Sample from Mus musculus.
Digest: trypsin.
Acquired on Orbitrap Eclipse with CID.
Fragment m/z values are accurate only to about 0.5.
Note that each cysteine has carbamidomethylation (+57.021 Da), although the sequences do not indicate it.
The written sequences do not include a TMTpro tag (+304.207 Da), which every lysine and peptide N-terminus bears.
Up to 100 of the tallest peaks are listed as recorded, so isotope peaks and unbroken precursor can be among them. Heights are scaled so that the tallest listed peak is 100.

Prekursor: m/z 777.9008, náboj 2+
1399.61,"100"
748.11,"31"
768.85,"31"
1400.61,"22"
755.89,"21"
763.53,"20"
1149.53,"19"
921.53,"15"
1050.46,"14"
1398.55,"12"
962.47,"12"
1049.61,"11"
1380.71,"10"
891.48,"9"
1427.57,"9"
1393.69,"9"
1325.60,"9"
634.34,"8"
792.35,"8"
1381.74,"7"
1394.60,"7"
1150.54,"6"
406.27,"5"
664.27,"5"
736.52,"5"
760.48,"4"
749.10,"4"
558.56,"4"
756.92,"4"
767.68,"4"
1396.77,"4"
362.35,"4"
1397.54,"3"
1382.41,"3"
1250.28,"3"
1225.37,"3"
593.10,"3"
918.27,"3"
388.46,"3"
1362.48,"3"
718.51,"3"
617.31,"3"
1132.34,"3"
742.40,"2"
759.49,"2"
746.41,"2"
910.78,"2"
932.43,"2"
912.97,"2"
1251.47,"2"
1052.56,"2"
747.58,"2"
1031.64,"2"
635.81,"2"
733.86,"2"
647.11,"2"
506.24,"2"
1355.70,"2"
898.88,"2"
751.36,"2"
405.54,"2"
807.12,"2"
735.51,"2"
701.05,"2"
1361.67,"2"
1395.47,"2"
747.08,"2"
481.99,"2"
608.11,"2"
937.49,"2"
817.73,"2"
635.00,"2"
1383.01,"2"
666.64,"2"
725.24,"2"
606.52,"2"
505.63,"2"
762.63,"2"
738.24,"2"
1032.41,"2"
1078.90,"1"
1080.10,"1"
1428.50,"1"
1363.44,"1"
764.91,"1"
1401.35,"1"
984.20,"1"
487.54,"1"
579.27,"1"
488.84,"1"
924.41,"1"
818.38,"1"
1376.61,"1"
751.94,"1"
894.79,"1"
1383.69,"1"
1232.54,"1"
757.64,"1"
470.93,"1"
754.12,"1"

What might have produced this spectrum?
- TVEEQASTTER (99%)

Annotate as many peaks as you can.
- 768.85: prec-H2O(2+)
- 763.53: b(4)
- 1149.53: y(10)
- 921.53: y(8)
- 1050.46: y(9)
- 962.47: b(6)
- 1049.61: b(7)
- 1380.71: b(10)
- 891.48: b(5)
- 634.34: b(3)
- 792.35: y(7)
- 1381.74: b(10)+i
- 1150.54: b(8)
- 406.27: b(1)
- 664.27: y(6)
- 746.41: b(4)-NH3
- 1031.64: b(7)-H2O
- 506.24: y(4)

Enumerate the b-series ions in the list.
b1, b3, b4, b5, b6, b7, b8 and b10.

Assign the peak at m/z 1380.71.
What appears at m/z 1380.71 is b(10), namely the first 10 residues (TVEEQASTTE), charge 1+.